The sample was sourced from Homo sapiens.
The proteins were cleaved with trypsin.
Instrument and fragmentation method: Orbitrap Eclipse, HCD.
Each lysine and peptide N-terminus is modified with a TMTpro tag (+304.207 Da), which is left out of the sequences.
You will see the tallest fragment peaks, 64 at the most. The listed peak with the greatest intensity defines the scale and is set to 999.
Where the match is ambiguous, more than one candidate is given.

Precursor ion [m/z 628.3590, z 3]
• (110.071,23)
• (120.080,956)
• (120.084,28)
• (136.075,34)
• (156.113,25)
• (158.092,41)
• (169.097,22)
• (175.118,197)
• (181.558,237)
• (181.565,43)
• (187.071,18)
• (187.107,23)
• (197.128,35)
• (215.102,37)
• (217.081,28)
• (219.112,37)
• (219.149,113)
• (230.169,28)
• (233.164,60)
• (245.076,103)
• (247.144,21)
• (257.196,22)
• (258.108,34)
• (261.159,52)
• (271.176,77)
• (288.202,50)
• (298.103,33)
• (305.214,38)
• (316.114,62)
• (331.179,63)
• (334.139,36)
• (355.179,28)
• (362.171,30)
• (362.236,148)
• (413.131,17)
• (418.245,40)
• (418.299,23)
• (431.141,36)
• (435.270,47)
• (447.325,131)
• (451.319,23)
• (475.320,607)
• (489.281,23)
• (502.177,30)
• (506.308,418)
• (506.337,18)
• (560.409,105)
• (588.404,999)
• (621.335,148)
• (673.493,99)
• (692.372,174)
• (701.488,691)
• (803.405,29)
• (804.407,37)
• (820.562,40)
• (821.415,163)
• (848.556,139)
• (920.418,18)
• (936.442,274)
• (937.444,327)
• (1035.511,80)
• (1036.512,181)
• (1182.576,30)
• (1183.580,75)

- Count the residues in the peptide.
  Peptide length = 14 residues.

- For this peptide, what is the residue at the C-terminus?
  It is arginine (R).

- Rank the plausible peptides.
  GLLLFVDEADAFLR
Confidence: 99%

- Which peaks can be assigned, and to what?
  588.404  b3
120.080  F immonium
701.488  b4
475.320  b2
506.308  y4
937.444  y8 iso1
936.442  y8
175.118  y1
692.372  y6
821.415  y7
362.236  b1
621.335  y5
848.556  b5
447.325  a2
219.149  internal-FV-CO
560.409  a3
245.076  internal-DE
673.493  a4
1035.511  y9
271.176  y2-NH3
316.114  internal-DEA
233.164  internal-LF-CO
261.159  internal-LF
288.202  y2
435.270  y3
158.092  y1-NH3
820.562  a5
418.245  y3-NH3
305.214  tag ion
215.102  internal-VD
219.112  internal-AF
334.139  internal-DAF
431.141  internal-DEAD
258.108  internal-ADA
298.103  internal-DEA-H2O
362.171  internal-FVD
1182.576  y10
803.405  y7-H2O
217.081  internal-DE-CO
489.281  y4-NH3
187.107  internal-VD-CO
247.144  internal-FV
187.071  internal-AD

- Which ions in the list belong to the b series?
  b1, b2, b3, b4 and b5.

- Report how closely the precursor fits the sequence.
  Theory gives m/z 628.3581; the error is then +1.4 ppm.

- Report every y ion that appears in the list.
  y1, y2, y3, y4, y5, y6, y7, y8, y9 and y10.